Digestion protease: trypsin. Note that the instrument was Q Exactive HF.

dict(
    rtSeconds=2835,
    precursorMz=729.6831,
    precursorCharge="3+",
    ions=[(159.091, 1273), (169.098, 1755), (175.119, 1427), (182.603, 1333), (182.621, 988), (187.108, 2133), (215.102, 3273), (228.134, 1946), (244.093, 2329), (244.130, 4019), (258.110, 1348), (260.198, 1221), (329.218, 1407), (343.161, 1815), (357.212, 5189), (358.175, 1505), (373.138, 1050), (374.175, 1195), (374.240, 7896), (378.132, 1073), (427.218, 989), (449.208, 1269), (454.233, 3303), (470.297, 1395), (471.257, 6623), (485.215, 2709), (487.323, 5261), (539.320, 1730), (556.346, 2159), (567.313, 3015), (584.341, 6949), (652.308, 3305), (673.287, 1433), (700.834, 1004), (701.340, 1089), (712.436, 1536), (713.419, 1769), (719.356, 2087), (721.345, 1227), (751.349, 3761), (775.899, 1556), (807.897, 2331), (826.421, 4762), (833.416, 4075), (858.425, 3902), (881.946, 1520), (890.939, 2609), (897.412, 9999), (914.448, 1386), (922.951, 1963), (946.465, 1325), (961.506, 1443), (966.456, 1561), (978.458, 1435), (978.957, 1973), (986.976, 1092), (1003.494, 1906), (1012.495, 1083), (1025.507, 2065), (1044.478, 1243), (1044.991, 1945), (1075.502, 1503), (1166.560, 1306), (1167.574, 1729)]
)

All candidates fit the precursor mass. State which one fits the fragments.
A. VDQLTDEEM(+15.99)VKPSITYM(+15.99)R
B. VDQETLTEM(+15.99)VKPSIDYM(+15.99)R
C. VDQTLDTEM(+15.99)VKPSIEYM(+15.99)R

The answer is B, VDQETLTEM(+15.99)VKPSIDYM(+15.99)R. Matches (b and y ions) = 8 for A, 14 for B and 7 for C.

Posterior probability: 0.99
Explained peaks: 175.119 = y1, 187.108 = a2, 215.102 = b2, 343.161 = b3, 373.138 = DQE internal, 378.132 = TEM(+15.99) internal, 449.208 = y7^2, 485.215 = y3, 700.834 = y11^2, 701.340 = y11^2 13C, 719.356 = y12-CH4SO^2, 751.349 = y12^2, 775.899 = y13-CH4SO^2, 807.897 = y13^2, 826.421 = y14-CH4SO^2, 833.416 = y7-CH4SO, 858.425 = y14^2, 890.939 = y15-CH4SO^2, 897.412 = y7, 922.951 = y15^2, 961.506 = y8-CH4SO, 978.458 = y16-NH3^2, 978.957 = y16-NH3^2 13C, 986.976 = y16^2, 1025.507 = y8, 1044.478 = y17^2